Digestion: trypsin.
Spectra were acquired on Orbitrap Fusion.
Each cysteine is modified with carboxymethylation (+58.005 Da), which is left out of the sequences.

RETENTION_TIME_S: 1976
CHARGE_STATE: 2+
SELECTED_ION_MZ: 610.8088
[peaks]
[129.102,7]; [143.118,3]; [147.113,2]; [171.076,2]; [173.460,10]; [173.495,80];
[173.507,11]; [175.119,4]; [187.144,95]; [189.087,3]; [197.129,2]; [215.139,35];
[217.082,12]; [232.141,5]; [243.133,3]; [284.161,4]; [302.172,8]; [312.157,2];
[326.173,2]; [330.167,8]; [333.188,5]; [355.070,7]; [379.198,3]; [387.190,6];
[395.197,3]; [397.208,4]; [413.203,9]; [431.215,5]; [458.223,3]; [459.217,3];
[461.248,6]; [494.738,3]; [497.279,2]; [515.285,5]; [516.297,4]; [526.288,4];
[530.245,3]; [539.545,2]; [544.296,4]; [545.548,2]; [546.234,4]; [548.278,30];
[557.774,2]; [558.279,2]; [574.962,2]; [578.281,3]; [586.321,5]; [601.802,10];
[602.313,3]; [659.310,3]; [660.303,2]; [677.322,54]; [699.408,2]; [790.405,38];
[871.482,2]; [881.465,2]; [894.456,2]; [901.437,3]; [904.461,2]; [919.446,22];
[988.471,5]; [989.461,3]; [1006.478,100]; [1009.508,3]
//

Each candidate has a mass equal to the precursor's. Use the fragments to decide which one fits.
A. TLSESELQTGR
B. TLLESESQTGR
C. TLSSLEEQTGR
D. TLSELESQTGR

Select D (TLSELESQTGR).

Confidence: confident
Fragment matches: 175.119: y1; 232.141: y2; 333.188: y3; 461.248: y4; 548.278: y5; 677.322: y6; 790.405: y7; 919.446: y8; 1006.478: y9; 215.139: b2; 302.172: b3; 431.215: b4; 544.296: b5; 659.310: y6-H2O; 387.190: y7-NH3^2+; 901.437: y8-H2O; 988.471: y9-H2O; 494.738: y9-H2O^2+; 197.129: b2-H2O; 284.161: b3-H2O; 413.203: b4-H2O; 526.288: b5-H2O; 187.144: a2; 601.802: parent-H2O^2+; 189.087: int SE-CO; 217.082: int SE; 243.133: int EL; 312.157: int LSE-H2O; 330.167: int LSE; 458.223: int LESQ